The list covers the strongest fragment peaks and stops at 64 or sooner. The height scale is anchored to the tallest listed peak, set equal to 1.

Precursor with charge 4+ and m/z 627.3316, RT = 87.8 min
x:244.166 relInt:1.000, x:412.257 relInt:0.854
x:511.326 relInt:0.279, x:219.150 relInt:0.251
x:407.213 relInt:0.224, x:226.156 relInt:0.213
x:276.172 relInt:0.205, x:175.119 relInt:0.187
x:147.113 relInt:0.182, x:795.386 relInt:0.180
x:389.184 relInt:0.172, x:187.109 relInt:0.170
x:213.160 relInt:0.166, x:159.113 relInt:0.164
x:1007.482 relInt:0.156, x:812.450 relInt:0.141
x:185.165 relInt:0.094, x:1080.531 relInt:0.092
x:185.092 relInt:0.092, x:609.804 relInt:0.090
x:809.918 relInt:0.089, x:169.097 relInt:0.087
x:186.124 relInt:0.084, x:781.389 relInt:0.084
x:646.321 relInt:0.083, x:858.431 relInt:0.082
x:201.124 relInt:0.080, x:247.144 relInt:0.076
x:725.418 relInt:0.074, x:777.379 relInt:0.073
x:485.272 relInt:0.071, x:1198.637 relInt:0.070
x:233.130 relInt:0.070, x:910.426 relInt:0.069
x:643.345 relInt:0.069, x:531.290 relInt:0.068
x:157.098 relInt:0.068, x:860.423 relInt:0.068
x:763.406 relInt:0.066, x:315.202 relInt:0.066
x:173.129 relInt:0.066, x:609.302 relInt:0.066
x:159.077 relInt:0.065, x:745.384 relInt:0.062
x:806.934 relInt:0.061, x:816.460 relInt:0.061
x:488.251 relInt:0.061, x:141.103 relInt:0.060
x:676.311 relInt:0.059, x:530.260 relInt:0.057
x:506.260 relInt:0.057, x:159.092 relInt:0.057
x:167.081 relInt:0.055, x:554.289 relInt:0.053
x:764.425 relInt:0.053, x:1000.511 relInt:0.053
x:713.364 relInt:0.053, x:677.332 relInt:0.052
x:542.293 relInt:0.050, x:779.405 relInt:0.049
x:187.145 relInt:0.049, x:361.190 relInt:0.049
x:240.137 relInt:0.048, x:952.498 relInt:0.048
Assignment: FKMPSFGVSAAGKDLGTSVDVPAPK
Confidence in the match: 0.99
Monoisotopic mass: 2505.2937 Da; Precursor mass error: +1.4 ppm; Explained intensity: 63%; Backbone bonds with an ion: 13 of 24; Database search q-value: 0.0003; Observed mass: 2505.297 Da; Order not shown by the fragments: F1-K2, P4-G7, A10-K13, D14-T17, V19-D20
Ions assigned: 141.103 (PA-CO internal) | 147.113 (y(1)+) | 157.098 (GV internal) | 159.077 (SA internal) | 159.113 (VS-CO internal) | 167.081 (PS-H2O internal) | 169.097 (PA internal) | 185.092 (PS internal) | 186.124 (GK internal) | 187.109 (VS internal) | 226.156 (y(2)-H2O+) | 244.166 (y(2)+) | 276.172 (b(2)+) | 315.202 (y(3)+) | 389.184 (PSFG internal) | 407.213 (b(3)+) | 412.257 (y(4)+) | 488.251 (PSFGV internal) | 511.326 (y(5)+) | 646.321 (b(13)-NH3++) | 725.418 (y(7)+) | 763.406 (y(16)++) | 777.379 (b(7)-H2O+) | 795.386 (b(7)+) | 806.934 (y(17)++) | 812.450 (y(8)+) | 1198.637 (y(12)+)

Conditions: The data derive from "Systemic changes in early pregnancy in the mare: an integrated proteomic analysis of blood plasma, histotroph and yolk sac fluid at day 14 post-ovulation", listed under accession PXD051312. The analysed material came from Equus caballus. Enzyme: trypsin. Fragmentation used: HCD.